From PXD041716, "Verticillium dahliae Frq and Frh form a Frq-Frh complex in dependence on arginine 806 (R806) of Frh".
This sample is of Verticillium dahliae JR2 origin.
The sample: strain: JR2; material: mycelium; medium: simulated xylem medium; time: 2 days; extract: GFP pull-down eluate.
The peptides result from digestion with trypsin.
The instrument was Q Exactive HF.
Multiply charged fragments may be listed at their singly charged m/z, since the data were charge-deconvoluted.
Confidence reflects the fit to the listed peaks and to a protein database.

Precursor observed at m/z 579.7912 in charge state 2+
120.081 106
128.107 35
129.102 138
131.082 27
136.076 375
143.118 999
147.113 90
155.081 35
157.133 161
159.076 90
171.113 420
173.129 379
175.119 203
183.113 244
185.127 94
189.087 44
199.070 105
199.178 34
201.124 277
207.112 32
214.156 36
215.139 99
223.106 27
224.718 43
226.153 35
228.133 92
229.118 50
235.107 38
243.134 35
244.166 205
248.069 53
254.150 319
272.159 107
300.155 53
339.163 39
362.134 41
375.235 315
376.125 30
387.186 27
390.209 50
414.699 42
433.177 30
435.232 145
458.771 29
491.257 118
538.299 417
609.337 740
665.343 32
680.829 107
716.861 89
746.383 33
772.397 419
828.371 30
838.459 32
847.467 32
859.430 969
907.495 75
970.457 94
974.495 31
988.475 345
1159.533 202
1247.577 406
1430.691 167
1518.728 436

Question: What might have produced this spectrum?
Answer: GLESYAYSLR - 99%

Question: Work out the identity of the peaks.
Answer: y1 +R (175.119), y3 +SL (375.235), y4 +Y (538.299), y5 +A (609.337), y6 +Y (772.397), y7 +S (859.430), y8 +E (988.475), b2 +GL (171.113), b3 +E (300.155), b4 +S (387.186), y8-H2O (970.457), a2 (143.118), a3 (272.159), internal SL-CO (173.129), internal SL-H2O (183.113), internal SL (201.124), internal YA-CO (207.112), internal LE-CO (215.139), internal YA (235.107), internal LE (243.134), immonium Y (136.076)